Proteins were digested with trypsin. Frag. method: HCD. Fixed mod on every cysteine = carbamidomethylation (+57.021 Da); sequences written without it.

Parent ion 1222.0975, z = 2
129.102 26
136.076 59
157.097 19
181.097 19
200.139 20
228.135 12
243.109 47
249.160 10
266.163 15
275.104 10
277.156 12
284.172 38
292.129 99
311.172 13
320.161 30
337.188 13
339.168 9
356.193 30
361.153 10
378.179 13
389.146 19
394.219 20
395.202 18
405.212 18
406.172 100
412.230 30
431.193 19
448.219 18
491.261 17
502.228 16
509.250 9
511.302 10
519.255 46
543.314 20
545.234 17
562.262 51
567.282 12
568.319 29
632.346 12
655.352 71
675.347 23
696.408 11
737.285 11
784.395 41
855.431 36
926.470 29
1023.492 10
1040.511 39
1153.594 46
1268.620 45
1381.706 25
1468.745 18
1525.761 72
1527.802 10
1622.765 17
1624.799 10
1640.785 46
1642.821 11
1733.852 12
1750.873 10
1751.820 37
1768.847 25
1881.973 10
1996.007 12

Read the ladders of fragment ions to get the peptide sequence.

The precursor, m/z 1222.0975 with charge state 2+, has neutral mass 2442.180 Da.

y series read C-terminus first; origin at water plus a proton (19.018):
y2 284.172: +265.154 = tentatively H + K, order unknown
y3 412.230: +128.058 = Q
y4 511.302: +99.072 = V
y5 568.319: +57.017 = G
y6 655.352: +87.033 = S
y7 784.395: +129.043 = E
y8 855.431: +71.036 = A
y9 926.470: +71.039 = A
y10 1040.511: +114.041 = N
y11 1153.594: +113.083 = L/I
y12 1268.620: +115.026 = D
y13 1381.706: +113.086 = L/I
y14 1468.745: +87.039 = S
y15 1525.761: +57.016 = G
y16 1640.785: +115.024 = D
y17 1768.847: +128.062 = Q
Last y -> MH+ (whole peptide): 674.34 = a gap that this step does not resolve

b series | from N-terminus | start H+ (1.007):
b(n) 157.097: +156.090 = tentatively R, or G + V, order unknown
b(n) 320.161: +163.064 = Y
b(n) 448.219: +128.058 = Q
b(n) 562.262: +114.043 = N
b(n) 675.347: +113.085 = L/I

These steps get as far as <156.090>YQNLQDGSLDLNAAESGVQ<265.154>, leaving the gaps open. L = Leu or Ile.

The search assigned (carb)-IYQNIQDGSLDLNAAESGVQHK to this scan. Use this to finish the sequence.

Gap 156.090 -> (carb)-I (156.090)
Gap 265.154 -> HK (265.154)
Whole peptide: calculated 2442.178 Da, measured 2442.180.

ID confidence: confident
Peaks accounted for:
a1 129.102
Imm-Y 136.076
b1 157.097
NI-CO internal 200.139
NI internal 228.135
QN internal 243.109
y2-H2O 266.163
y2 284.172
YQ internal 292.129
b2 320.161
QNI internal 356.193
y3-H2O 394.219
y3-NH3 395.202
YQN internal 406.172
y3 412.230
b3-NH3 431.193
b3 448.219
y4 511.302
YQNI internal 519.255
b4-NH3 545.234
b4 562.262
y5 568.319
y6 655.352
b5 675.347
y7 784.395
y8 855.431
y9 926.470
y10-NH3 1023.492
y10 1040.511
y11 1153.594
y12 1268.620
y13 1381.706
y14 1468.745
y15 1525.761
y16-H2O 1622.765
y16 1640.785
y17-NH3 1751.820
y17 1768.847